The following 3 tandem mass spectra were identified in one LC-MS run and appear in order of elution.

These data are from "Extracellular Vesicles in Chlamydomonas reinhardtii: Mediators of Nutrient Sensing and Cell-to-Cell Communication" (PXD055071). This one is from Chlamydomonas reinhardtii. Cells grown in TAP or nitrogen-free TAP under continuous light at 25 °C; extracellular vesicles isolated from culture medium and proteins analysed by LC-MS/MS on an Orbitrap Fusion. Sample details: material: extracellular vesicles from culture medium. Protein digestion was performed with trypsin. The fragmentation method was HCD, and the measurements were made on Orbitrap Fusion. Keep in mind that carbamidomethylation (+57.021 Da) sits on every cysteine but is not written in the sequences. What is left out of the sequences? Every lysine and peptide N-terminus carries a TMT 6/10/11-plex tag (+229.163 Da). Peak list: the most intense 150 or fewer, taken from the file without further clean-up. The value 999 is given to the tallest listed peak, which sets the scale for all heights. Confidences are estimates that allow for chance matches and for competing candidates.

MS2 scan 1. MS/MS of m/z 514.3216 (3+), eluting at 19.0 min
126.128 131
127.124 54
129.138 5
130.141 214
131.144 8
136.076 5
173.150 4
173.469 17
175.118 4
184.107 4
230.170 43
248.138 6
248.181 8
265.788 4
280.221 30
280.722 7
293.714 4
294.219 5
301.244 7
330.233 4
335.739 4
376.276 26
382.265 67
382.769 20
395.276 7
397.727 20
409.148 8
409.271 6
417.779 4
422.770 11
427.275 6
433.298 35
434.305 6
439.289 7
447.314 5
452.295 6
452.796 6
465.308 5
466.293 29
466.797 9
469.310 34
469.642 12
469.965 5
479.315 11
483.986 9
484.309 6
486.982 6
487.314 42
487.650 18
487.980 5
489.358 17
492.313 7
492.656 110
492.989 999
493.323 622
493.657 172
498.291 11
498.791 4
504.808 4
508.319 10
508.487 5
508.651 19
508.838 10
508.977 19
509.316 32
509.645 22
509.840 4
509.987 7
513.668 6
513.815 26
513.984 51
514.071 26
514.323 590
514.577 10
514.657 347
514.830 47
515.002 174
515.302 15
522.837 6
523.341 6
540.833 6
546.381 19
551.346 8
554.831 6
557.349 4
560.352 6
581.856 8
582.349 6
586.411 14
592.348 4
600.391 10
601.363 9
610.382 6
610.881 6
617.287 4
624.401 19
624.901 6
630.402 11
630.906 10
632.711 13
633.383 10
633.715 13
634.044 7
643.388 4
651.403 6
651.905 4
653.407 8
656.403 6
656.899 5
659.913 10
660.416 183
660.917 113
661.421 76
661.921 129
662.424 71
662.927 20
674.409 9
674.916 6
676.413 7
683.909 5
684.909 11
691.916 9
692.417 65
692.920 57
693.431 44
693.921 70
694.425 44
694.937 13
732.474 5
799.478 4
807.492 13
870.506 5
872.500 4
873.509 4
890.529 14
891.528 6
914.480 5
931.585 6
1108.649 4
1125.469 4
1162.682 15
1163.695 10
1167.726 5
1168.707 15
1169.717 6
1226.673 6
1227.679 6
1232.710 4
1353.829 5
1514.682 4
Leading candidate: KM(ox)FNLGK (very likely)
Modified residues: oxidation on M2
Precursor mass error: +0.9 ppm
Annotated peaks: 126.13 -> reporter ion, 127.12 -> reporter ion, 129.14 -> reporter ion, 130.14 -> reporter ion, 131.14 -> reporter ion, 230.17 -> whole tag, 294.22 -> b1(2+), 376.28 -> y1, 433.30 -> y2, 434.31 -> y2+i, 492.99 -> prec-CH4SO(3+), 493.32 -> prec-CH4SO(3+)+i, 493.66 -> prec-CH4SO(3+)+2i, 498.29 -> b4(2+), 498.79 -> b4(2+)+i, 508.32 -> prec-H2O(3+), 508.65 -> prec-NH3(3+), 514.32 -> prec(3+), 514.66 -> prec(3+)+i, 546.38 -> y3, 554.83 -> b5(2+), 807.49 -> y5, 890.53 -> y6-CH4SO, 891.53 -> y6-CH4SO+i, 1108.65 -> b5

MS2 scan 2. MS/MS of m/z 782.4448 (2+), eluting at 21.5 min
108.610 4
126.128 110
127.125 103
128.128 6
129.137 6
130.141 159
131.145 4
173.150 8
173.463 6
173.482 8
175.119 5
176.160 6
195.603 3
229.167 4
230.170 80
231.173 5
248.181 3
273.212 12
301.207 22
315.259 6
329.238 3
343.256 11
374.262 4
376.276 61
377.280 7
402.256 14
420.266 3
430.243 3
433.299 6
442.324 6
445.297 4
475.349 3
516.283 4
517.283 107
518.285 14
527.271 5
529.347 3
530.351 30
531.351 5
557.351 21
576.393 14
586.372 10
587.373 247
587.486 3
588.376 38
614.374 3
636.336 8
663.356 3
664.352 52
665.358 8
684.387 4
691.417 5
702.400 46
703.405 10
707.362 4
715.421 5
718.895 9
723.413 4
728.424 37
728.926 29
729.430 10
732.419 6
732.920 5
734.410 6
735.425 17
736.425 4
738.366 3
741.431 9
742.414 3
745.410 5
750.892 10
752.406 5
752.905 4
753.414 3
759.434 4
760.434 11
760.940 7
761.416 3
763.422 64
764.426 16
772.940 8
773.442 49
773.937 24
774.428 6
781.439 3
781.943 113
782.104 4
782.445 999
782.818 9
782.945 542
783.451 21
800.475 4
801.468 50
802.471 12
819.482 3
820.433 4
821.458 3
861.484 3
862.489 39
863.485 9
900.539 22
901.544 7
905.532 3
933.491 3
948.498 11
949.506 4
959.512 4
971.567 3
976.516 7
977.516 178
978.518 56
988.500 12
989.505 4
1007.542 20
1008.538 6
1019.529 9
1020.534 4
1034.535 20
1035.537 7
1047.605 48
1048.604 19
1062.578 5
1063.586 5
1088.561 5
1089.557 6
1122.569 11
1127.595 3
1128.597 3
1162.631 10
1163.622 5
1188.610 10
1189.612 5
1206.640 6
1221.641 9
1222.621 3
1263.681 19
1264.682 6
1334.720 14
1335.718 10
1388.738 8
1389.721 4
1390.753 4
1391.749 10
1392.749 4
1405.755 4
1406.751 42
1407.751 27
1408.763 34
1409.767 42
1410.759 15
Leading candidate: ATDFVVDGPGK (near certain)
Modified residues: only the fixed ones
Precursor mass error: +2.6 ppm
Annotated peaks: 126.13 -> reporter ion, 127.13 -> reporter ion, 128.13 -> reporter ion, 129.14 -> reporter ion, 130.14 -> reporter ion, 131.15 -> reporter ion, 230.17 -> whole tag, 231.17 -> whole tag+i, 273.21 -> a1, 301.21 -> b1, 374.26 -> a2, 376.28 -> y1, 377.28 -> y1+i, 402.26 -> b2, 433.30 -> y2, 517.28 -> b3, 518.29 -> b3+i, 530.35 -> y3, 531.35 -> y3+i, 587.37 -> y4, 588.38 -> y4+i, 664.35 -> b4, 665.36 -> b4+i, 684.39 -> y5-H2O, 702.40 -> y5, 703.41 -> y5+i, 735.43 -> a5, 736.43 -> a5+i, 745.41 -> b5-H2O, 763.42 -> b5, 764.43 -> b5+i, 773.44 -> prec-H2O(2+), 773.94 -> prec-H2O(2+)+i, 782.45 -> prec(2+), 782.95 -> prec(2+)+i, 783.45 -> prec(2+)+2i, 801.47 -> y6, 802.47 -> y6+i, 862.49 -> b6, 863.49 -> b6+i, 900.54 -> y7, 901.54 -> y7+i, 959.51 -> b7-H2O, 977.52 -> b7, 978.52 -> b7+i, 1034.54 -> b8, 1035.54 -> b8+i, 1047.61 -> y8, 1048.60 -> y8+i, 1162.63 -> y9, 1188.61 -> b10, 1189.61 -> b10+i, 1263.68 -> y10, 1264.68 -> y10+i

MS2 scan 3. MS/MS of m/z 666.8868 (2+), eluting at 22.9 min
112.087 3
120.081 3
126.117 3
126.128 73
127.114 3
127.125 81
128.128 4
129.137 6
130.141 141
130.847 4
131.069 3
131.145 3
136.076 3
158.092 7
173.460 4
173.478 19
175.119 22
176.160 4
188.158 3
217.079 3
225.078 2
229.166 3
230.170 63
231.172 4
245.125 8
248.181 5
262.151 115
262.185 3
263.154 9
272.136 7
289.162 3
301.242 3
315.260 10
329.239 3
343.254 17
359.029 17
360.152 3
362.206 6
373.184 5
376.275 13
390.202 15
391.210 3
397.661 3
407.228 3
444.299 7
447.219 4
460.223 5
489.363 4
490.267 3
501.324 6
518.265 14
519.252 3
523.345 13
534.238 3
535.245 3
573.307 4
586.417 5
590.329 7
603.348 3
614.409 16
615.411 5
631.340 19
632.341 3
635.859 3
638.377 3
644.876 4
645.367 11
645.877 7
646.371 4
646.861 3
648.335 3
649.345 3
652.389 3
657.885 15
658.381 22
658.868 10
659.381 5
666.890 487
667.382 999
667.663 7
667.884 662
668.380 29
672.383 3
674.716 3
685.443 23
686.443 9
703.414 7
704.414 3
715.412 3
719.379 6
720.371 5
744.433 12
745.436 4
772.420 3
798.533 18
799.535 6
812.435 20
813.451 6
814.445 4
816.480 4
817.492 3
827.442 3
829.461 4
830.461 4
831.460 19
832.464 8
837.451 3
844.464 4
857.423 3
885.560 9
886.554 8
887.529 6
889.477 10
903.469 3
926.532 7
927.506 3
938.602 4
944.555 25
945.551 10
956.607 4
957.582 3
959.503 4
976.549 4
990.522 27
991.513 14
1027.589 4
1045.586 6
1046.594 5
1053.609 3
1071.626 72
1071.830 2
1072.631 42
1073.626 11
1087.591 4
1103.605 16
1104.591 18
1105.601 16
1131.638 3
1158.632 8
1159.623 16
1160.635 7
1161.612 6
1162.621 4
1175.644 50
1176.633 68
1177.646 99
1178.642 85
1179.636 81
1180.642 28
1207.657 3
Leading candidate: LTGLALSADSR (near certain)
Modified residues: only the fixed ones
Precursor mass error: -1.6 ppm
Annotated peaks: 112.09 -> imm R-NH3, 126.12 -> reporter ion, 126.13 -> reporter ion, 127.13 -> reporter ion, 128.13 -> reporter ion, 129.14 -> reporter ion, 130.14 -> reporter ion, 131.15 -> reporter ion, 158.09 -> y1-NH3, 175.12 -> y1, 230.17 -> whole tag, 231.17 -> whole tag+i, 245.13 -> y2-NH3, 262.15 -> y2, 263.15 -> y2+i, 315.26 -> a1, 343.25 -> b1, 360.15 -> y3-NH3, 444.30 -> b2, 501.32 -> b3, 535.25 -> y5, 586.42 -> a4, 614.41 -> b4, 615.41 -> b4+i, 648.34 -> y6, 657.89 -> prec-H2O(2+), 658.38 -> prec-NH3(2+), 666.89 -> prec(2+), 685.44 -> b5, 686.44 -> b5+i, 719.38 -> y7, 798.53 -> b6, 799.54 -> b6+i, 885.56 -> b7, 889.48 -> y9, 938.60 -> b8-H2O, 956.61 -> b8, 990.52 -> y10, 1053.61 -> b9-H2O, 1071.63 -> b9, 1072.63 -> b9+i, 1073.63 -> b9+2i